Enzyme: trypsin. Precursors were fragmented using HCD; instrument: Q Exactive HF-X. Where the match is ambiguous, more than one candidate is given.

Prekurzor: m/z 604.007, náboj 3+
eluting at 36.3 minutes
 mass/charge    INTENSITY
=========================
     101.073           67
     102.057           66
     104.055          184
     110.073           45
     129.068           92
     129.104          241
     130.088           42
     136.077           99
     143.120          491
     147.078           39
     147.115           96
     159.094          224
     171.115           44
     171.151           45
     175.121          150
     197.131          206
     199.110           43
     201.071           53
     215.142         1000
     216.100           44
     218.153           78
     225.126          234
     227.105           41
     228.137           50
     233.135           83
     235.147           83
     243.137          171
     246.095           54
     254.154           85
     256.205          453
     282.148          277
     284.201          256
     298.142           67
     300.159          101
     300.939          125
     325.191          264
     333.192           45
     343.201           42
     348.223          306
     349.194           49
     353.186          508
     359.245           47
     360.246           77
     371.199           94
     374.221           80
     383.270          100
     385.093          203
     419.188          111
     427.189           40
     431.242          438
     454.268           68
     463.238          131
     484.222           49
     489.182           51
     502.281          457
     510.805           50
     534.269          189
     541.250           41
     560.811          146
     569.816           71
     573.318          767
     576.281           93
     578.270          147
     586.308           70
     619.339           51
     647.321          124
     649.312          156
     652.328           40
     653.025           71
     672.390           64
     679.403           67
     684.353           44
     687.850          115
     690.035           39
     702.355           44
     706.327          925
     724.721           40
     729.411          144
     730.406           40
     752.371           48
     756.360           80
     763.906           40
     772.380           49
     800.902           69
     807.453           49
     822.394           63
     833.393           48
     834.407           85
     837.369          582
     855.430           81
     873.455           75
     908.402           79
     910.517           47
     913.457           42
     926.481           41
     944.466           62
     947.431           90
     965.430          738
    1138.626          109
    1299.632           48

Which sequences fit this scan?
(+57.02)-ILVKPAEEGSGVAAGGAAR [probable]

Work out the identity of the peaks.
102.057 immonium E | 143.120 a1 | 171.115 b1 | 175.121 y1 | 228.137 internal GVA | 256.205 a2 | 284.201 b2 | 298.142 internal PAE | 374.221 y4 | 383.270 b3 | 427.189 internal PAEE | 431.242 y5 | 502.281 y6 | 560.811 b11-H2O^2 | 569.816 b11^2 | 573.318 y7 | 672.390 y8 | 729.411 y9 | 763.906 y17^2 | 873.455 y11 | 1138.626 b11 | 1299.632 y15

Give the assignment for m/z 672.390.
The ion y8 accounts for m/z 672.390: the last 8 residues (VAAGGAAR), charge 1+.

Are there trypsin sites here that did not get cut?
None.

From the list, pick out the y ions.
y1, y4, y5, y6, y7, y8, y9, y11, y15 and y17.

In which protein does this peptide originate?
Small ribosomal subunit protein uS5 (rpsE, A0AB35FZU4, Leuconostoc gelidum), residues 96 to 114.